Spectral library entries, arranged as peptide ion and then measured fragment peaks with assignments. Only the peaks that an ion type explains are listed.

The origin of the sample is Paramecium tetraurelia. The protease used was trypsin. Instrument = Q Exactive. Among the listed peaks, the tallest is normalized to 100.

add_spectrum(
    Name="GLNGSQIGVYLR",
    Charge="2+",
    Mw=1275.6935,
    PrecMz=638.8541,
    mass_to_charge=[101.072, 136.076, 143.118, 171.111, 172.071, 175.120, 285.157, 342.177, 411.197, 434.242, 451.268, 550.338, 607.358, 720.440, 831.471, 848.498, 935.534, 975.520, 992.554, 1106.596],
    intensity=[4, 11, 39, 20, 9, 16, 4, 2, 2, 4, 23, 7, 100, 50, 6, 34, 20, 2, 47, 25],
    ann=["imm. Q", "imm. Y", "a2", "b2", "internal NG", "y1", "b3", "b4", "b5-H2O", "y3-NH3", "y3", "y4", "y5", "y6", "y7-NH3", "y7", "y8", "y9-NH3", "y9", "y10"]
)
Estimated probability: 99%

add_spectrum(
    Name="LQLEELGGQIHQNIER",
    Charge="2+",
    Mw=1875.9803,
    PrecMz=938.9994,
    mass_to_charge=[214.156, 225.124, 242.150, 259.092, 304.162, 354.165, 355.233, 372.176, 484.280, 531.287, 613.317, 659.347, 796.407, 818.424, 909.482, 930.002, 1037.546, 1094.578, 1151.590, 1264.666, 1393.717, 1522.740],
    intensity=[3, 11, 62, 5, 5, 4, 14, 17, 6, 15, 7, 22, 46, 26, 18, 6, 4, 29, 100, 42, 20, 18],
    ann=["a2", "b2-NH3", "b2", "internal EE", "y2", "internal LEE-H2O", "b3", "internal LEE", "b4", "y4", "b5", "y5", "y6", "y14++", "y7", "precursor-H2O++", "y8", "y9", "y10", "y11", "y12", "y13"]
)
Estimated probability: 99%

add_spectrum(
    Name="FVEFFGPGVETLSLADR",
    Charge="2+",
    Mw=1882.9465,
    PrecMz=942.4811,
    mass_to_charge=[120.082, 175.120, 219.150, 229.120, 247.145, 249.121, 267.150, 277.118, 290.149, 295.145, 376.186, 523.257, 561.300, 579.311, 775.428, 904.471, 1003.556, 1060.558, 1157.614, 1214.638, 1361.699, 1508.764],
    intensity=[43, 20, 47, 3, 39, 5, 4, 11, 3, 4, 37, 11, 14, 13, 17, 34, 4, 12, 69, 100, 37, 13],
    ann=["imm. F", "y1", "a2", "internal VE", "b2", "internal EF-CO", "internal FF-CO", "internal EF", "y2", "internal FF", "b3", "b4", "y5", "y11++", "y7", "y8", "y9", "y10", "y11", "y12", "y13", "y14"]
)
Estimated probability: 99%

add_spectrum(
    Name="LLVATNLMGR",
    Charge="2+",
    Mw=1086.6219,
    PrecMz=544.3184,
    mass_to_charge=[175.120, 199.181, 227.176, 232.142, 326.242, 363.182, 590.309, 691.352, 762.393, 861.461],
    intensity=[9, 65, 43, 4, 5, 8, 13, 31, 74, 100],
    ann=["y1", "a2", "b2", "y2", "b3", "y3", "y5", "y6", "y7", "y8"]
)
Estimated probability: 99%

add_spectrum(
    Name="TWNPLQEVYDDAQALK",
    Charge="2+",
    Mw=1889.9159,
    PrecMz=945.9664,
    mass_to_charge=[136.076, 147.114, 260.140, 288.135, 325.188, 339.204, 459.297, 530.328, 645.351, 760.384, 923.442, 1022.529, 1151.549, 1279.599, 1489.745],
    intensity=[9, 13, 50, 100, 11, 21, 15, 17, 15, 15, 43, 15, 41, 22, 16],
    ann=["imm. Y", "y1", "a2", "b2", "internal NPL", "internal PLQ", "y4", "y5", "y6", "y7", "y8", "y9", "y10", "y11", "y13"]
)
Estimated probability: 99%